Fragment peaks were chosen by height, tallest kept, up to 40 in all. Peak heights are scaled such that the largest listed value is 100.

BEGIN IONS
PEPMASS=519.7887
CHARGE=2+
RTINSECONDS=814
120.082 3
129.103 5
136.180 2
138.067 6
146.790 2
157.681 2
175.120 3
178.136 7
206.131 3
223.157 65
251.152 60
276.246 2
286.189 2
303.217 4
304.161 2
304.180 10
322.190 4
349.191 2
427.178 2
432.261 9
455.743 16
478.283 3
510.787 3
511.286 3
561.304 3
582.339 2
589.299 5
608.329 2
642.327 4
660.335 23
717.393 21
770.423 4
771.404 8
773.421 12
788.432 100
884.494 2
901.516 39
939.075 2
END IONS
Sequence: HLAGVEERK
Confidence: near certain, 99%
Mods: none | Elemental formula: C44H75N15O14 | Backbone bonds with an ion: 6 of 8 | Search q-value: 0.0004 | Measured neutral mass: 1037.563 Da
Ions assigned: y(1)-H2O = 129.103, a(2) = 223.157, b(2) = 251.152, y(2)-NH3 = 286.189, y(2) = 303.217, b(3)-H2O = 304.180, b(3) = 322.190, y(3) = 432.261, b(5) = 478.283, precursor-H2O++ = 510.787, precursor-H2O++ isotope = 511.286, y(4) = 561.304, y(6) = 717.393, y(7)-H2O = 770.423, y(7)-NH3 = 771.404, y(7) = 788.432, y(8)-NH3 = 884.494, y(8) = 901.516

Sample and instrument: Biological source: Trichoplusia ni. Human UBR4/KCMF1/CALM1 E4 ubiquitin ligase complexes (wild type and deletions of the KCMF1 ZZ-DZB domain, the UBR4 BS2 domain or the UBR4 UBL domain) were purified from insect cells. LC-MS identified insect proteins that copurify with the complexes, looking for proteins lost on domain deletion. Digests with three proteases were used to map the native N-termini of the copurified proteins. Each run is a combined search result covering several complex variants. Recorded for this sample: strain: High Five cells; material: purified recombinant human UBR4/KCMF1/CALM1 complex with copurified insect proteins; extract: HisTrap affinity and size-exclusion purification. The protease here was trypsin. Recorded with HCD fragmentation (instrument: Orbitrap Exploris 480).